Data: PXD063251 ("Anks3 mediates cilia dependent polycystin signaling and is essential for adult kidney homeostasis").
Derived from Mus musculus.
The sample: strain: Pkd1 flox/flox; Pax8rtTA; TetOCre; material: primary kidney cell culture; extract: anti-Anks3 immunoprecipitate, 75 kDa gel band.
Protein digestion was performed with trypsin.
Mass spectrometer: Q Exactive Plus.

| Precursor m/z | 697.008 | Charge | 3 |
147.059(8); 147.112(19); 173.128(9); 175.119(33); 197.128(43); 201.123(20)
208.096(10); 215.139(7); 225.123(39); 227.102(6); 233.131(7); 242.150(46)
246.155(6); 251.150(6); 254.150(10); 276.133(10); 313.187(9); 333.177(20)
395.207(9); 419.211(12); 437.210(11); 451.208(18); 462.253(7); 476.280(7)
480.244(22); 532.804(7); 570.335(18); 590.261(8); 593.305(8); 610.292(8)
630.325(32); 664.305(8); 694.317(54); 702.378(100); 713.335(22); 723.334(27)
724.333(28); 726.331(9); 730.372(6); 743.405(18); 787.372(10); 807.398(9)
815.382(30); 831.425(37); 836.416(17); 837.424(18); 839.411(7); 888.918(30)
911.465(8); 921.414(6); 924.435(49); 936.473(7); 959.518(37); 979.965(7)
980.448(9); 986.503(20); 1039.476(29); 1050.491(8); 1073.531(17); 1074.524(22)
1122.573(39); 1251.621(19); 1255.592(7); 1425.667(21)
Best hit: LQAFGFC[+71.0371]EYKEPESTLR
Estimated probability: 90%
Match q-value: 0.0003
Protein match: RNA-binding protein 25 (Rbm25, B2RY56)
Location: 126-142
Protein's organism: Mus musculus
Neutral mass: 2088.002 Da
Peak labels:
y1 +R: 175.12
y4 +STL: 476.28
y6 +PE: 702.38
y7 +E: 831.43
y8 +K: 959.52
y9 +Y: 1122.57
y10 +E: 1251.62
y11 +C[+71.0371]: 1425.67
y11++: 713.34
y13++ +GF: 815.38
y14++ +F: 888.92
y15++ +A: 924.44
b2 +LQ: 242.15
b3 +A: 313.19
b11++: 694.32
b2-NH3: 225.12
int(TL-H2O): 197.13
int(TL): 215.14
int(EP): 227.10
int(AFG): 276.13